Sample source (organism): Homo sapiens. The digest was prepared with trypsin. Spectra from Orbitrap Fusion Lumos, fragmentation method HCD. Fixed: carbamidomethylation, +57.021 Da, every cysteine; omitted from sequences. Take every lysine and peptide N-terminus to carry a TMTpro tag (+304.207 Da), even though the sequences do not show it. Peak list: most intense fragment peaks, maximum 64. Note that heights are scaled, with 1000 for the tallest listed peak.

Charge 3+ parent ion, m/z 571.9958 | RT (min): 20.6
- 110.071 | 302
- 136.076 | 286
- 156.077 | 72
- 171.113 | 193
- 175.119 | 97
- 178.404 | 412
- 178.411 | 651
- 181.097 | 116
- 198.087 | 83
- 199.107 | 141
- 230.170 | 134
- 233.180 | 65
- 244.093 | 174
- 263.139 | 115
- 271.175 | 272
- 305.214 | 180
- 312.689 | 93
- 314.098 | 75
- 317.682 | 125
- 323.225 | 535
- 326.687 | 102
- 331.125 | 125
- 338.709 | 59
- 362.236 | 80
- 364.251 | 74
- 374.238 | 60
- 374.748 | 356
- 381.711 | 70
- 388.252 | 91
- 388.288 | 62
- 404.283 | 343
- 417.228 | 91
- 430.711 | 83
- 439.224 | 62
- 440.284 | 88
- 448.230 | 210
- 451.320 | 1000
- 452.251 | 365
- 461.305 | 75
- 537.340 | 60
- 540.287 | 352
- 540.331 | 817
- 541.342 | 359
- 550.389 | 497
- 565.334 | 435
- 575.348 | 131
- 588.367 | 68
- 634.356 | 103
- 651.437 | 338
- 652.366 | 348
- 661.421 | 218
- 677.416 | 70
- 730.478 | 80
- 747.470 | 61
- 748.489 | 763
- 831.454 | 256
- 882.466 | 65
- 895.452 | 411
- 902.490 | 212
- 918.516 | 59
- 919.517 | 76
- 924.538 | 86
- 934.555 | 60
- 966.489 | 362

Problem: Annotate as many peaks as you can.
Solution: 451.320 -> y1, 550.389 -> y2, 651.437 -> y3, 748.489 -> y4, 374.748 -> y4^2, 934.555 -> y6, 452.251 -> b1, 565.334 -> b2, 652.366 -> b3, 895.452 -> b5, 966.489 -> b6, 730.478 -> y4-18, 588.367 -> b3-64, 634.356 -> b3-18, 831.454 -> b5-64, 902.490 -> b6-64, 537.340 -> a2, 331.125 -> internal SQD, 305.214 -> tag ion

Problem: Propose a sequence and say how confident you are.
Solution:
  M[+15.9949]LSQDAPTVK 0.99

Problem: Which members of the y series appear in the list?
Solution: y1, y2, y3, y4 and y6.